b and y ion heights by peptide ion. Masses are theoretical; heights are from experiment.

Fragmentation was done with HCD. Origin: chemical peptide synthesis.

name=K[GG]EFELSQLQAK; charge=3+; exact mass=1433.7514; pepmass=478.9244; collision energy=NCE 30
                     Mass    Relative intensity [%]                assignment
                  147.113                        16                        y1
                  218.150                        28                        y2
                  230.150                         5                     y4 2+
                  294.179                         4                     y5 2+
                  337.695                         9                     y6 2+
                  346.208                        20                        y3
                  372.188                        24                        b2
                  459.293                        84                        y4
                  519.256                        34                        b3
                  587.351                        50                        y5
                  648.299                        97                        b4
                  674.383                       100                        y6
                  761.383                        36                        b5
                  787.467                        23                        y7
                  848.415                         9                        b6
                  976.473                         6                        b7
//

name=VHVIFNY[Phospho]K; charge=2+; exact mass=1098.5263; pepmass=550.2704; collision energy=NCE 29
                     Mass    Relative intensity [%]                assignment
                  147.113                         3                        y1
                  237.135                        97                        b2
                  336.203                        41                        b3
                  390.142                        10                        y2
                  449.287                         5                        b4
                  500.736                        76                     y7 2+
                  504.185                        14                        y3
                  596.355                         2                        b5
                  651.254                        35                        y4
                  710.398                         1                        b6
                  764.338                        64                        y5
                  863.406                       100                        y6
                  953.428                         2                        b7
                 1000.465                         2                        y7
//

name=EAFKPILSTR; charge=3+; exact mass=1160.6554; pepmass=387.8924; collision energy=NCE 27
                     Mass    Relative intensity [%]                assignment
                  175.119                         9                        y1
                  182.103                         2                     y3 2+
                  238.645                         3                     y4 2+
                  276.167                        18                        y2
                  343.713                         7                     y6 2+
                  363.199                       100                        y3
                  407.761                         6                     y7 2+
                  476.283                        48                        y4
                  481.295                         1                     y8 2+
                  516.814                         2                     y9 2+
                  589.367                         5                        y5
                  686.420                        23                        y6
//

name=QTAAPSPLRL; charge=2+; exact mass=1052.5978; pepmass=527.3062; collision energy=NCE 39
                     Mass    Relative intensity [%]                assignment
                  132.102                        11                        y1
                  230.114                        11                        b2
                  288.203                         2                        y2
                  301.151                         7                        b3
                  341.716                         5                     y6 2+
                  372.188                         1                        b4
                  461.759                         5                     b9 2+
                  498.340                        21                        y4
                  585.372                        14                        y5
                  682.425                       100                        y6
                  753.462                        20                        y7
                  824.499                        37                        y8
                  925.547                         7                        y9
//

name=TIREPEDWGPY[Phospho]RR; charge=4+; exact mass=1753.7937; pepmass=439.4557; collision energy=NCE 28
                     Mass    Relative intensity [%]                assignment
                  175.119                        10                        y1
                  215.139                        31                        b2
                  250.645                         3                     b4 2+
                  299.171                         3                     b5 2+
                  336.155                        12                     y4 2+
                  364.666                        39                     y5 2+
                  371.240                         3                        b3
                  419.180                         3                     y9 3+
                  421.206                         4                     b7 2+
                  457.705                       100                     y6 2+
                  500.283                        16                        b4
                  514.228                        77                    y11 3+
                  515.219                        56                     y7 2+
                  551.923                        51                    y12 3+
                  579.740                         3                     y8 2+
                  628.266                        13                     y9 2+
                  671.302                         8                        y4
                  728.324                        10                        y5
                  841.405                         6                        b7
//

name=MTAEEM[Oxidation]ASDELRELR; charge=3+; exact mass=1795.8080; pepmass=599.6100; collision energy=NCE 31
                     Mass    Relative intensity [%]                assignment
                  175.119                         8                        y1
                  233.095                        23                        b2
                  288.203                        23                        y2
                  304.133                         3                        b3
                  343.719                         5                     y5 2+
                  408.240                        14                     y6 2+
                  417.246                         2                        y3
                  433.175                         2                        b4
                  465.754                         3                     y7 2+
                  509.270                         9                     y8 2+
                  544.788                        22                     y9 2+
                  618.306                        25                    y10 2+
                  682.827                        37                    y11 2+
                  686.431                         2                        y5
                  747.349                        42                    y12 2+
                  782.867                       100                    y13 2+
                  815.473                         6                        y6
                  833.391                        51                    y14 2+
//

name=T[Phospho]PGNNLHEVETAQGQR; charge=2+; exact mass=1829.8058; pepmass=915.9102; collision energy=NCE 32
                     Mass    Relative intensity [%]                assignment
                  175.119                         5                        y1
                  488.258                         7                        y4
                  559.295                         8                        y5
                  577.781                        14                    y10 2+
                  660.342                        19                        y6
                  748.366                        44                    y13 2+
                  776.877                        31                    y14 2+
                  789.385                        27                        y7
                  825.403                       100                    y15 2+
                  888.453                        33                        y8
                 1017.496                        40                        y9
                 1154.555                        57                       y10
                 1267.639                        14                       y11
                 1381.682                         7                       y12
                 1495.725                        10                       y13
//